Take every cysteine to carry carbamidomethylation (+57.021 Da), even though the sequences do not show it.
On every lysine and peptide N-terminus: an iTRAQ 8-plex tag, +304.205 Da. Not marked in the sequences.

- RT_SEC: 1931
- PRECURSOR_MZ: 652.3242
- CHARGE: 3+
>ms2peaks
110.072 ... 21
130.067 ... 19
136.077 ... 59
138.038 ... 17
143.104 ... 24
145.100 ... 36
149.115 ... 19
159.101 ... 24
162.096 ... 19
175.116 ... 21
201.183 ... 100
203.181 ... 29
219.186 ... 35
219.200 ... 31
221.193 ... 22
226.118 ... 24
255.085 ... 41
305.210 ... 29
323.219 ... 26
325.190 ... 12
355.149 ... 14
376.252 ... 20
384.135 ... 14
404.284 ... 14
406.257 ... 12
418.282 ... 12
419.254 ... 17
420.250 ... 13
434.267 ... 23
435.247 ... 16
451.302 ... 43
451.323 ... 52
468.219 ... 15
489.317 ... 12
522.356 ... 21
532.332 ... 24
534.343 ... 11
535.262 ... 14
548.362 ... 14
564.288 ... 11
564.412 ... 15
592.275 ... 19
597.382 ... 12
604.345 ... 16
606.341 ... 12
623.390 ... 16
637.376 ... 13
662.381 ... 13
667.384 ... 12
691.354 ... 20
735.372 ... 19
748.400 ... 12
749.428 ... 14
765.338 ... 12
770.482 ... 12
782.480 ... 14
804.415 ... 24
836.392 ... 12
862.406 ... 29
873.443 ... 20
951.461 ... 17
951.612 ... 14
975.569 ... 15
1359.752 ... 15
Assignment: DN(+0.98)GVISITDTGIGMTR
Confidence: good, 90%
Runners-up: none
Modified residues: deamidation on N2; Chemical formula: C74[13C]7H139N22[15N]O30S; Theoretical neutral mass: 1953.9984 Da; Backbone bonds with an ion: 8 of 15; From protein: Uncharacterized protein (Ahy_B07g088881, A0A444YFP3); Organism: Arachis hypogaea; Stretches of unproven order: S6-I7, T8-D9, T10-T15
Labelled peaks: y2-17(2+) (130.067) | y1 (175.116) | intact tag (305.210) | b1 (420.250) | b2 (535.262) | a3 (564.288) | b3 (592.275) | b4 (691.354) | y7 (735.372) | b5 (804.415) | b6-18 (873.443) | y9 (951.461)

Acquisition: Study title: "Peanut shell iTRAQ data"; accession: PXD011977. The sample was prepared from Arachis hypogaea. Experimental condition: run type: fraction series; material: shell; extract: high-pH reversed-phase peptide fraction; itraq channels: mixed treatment conditions. Protease used: trypsin. Data acquired on TripleTOF 5600.